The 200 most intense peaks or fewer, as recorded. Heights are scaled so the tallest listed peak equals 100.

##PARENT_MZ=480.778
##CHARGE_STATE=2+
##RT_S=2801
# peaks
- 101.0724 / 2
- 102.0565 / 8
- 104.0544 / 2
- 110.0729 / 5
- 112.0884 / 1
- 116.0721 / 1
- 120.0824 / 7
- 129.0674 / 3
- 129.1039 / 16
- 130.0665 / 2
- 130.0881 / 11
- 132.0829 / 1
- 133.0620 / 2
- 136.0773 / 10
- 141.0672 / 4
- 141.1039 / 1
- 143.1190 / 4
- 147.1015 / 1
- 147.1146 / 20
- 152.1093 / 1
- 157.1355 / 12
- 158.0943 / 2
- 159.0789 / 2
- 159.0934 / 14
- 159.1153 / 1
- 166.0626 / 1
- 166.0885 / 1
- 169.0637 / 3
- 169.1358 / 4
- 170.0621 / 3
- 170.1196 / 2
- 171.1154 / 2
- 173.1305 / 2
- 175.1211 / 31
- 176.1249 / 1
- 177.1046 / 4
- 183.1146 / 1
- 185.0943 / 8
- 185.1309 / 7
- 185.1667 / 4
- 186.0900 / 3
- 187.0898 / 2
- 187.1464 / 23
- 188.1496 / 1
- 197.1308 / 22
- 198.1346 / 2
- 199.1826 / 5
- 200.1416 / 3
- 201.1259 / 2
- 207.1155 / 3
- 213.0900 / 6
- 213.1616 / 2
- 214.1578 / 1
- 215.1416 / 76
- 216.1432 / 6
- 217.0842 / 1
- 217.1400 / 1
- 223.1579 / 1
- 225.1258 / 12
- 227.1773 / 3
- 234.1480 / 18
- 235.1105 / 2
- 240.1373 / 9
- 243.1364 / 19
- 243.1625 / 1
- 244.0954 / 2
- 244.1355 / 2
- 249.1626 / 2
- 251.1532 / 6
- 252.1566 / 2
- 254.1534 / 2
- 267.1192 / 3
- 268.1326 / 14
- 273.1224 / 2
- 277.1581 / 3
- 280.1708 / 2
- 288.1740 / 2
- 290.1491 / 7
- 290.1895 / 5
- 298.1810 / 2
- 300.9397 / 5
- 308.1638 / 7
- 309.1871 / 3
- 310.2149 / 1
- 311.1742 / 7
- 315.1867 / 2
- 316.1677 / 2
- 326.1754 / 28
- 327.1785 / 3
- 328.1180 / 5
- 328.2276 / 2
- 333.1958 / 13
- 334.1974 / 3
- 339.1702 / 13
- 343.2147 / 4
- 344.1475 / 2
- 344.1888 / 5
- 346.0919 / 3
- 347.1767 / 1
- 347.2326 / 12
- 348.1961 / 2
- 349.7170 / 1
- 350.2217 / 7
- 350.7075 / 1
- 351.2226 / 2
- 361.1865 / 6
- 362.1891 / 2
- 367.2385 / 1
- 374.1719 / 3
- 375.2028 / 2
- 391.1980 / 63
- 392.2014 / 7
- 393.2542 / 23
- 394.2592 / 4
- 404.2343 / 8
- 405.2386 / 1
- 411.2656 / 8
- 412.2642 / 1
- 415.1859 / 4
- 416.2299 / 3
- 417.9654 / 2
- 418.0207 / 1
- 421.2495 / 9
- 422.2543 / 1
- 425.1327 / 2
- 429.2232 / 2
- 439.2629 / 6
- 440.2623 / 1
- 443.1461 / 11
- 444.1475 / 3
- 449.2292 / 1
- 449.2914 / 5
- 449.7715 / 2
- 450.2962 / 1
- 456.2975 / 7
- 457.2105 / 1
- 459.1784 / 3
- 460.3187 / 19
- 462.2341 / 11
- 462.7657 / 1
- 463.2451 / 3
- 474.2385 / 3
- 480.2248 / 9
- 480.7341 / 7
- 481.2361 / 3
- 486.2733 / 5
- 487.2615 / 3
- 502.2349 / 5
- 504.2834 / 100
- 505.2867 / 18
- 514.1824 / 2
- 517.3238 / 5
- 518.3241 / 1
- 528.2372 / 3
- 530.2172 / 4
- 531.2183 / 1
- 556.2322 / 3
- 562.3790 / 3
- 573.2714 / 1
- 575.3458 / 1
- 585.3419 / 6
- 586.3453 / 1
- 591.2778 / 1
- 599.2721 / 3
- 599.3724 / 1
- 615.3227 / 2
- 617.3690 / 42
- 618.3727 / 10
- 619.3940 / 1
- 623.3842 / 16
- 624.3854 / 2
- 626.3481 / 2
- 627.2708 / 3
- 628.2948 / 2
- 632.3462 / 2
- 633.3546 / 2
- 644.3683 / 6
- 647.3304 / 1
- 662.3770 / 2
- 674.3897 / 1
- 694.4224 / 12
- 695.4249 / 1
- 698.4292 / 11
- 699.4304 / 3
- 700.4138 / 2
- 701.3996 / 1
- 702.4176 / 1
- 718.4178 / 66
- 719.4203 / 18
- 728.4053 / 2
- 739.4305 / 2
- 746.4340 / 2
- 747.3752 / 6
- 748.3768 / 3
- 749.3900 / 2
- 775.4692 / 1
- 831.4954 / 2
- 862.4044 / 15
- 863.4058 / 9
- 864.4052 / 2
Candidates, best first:
* ELTLLTDR, 0.99
Mods: none; Chemical formula: C41H73N11O15; Calculated mass: 959.5288 Da; Intensity explained: 43%; Cleavages seen: 7 of 7; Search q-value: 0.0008; Residues the ladder does not order: none
Fragment assignments: 175.1211 [y1] | 290.1491 [y2] | 391.1980 [y3] | 504.2834 [y4] | 617.3690 [y5] | 309.1871 [y5 2+] | 718.4178 [y6] | 831.4954 [y7] | 243.1364 [b2] | 344.1888 [b3] | 158.0943 [y1-NH3] | 273.1224 [y2-NH3] | 374.1719 [y3-NH3] | 486.2733 [y4-H2O] | 487.2615 [y4-NH3] | 700.4138 [y6-H2O] | 350.7075 [y6-H2O 2+] | 225.1258 [b2-H2O] | 326.1754 [b3-H2O] | 439.2629 [b4-H2O] | 102.0565 [a1] | 215.1416 [a2] | 199.1826 [int(LL-CO)] | 217.0842 [int(TD)] | 227.1773 [int(LL)] | 310.2149 [int(LTL-H2O)] | 328.2276 [int(LTL)] | 112.0884 [R-NH3 immonium] | 176.1249 [y1 iso1] | 216.1432 [a2 iso1] | 327.1785 [b3-H2O iso1] | 392.2014 [y3 iso1] | 440.2623 [b4-H2O iso1] | 505.2867 [y4 iso1] | 618.3727 [y5 iso1] | 719.4203 [y6 iso1]

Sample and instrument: The proteins were cleaved with trypsin. The instrument in this experiment was Q Exactive HF-X; ions were fragmented by HCD.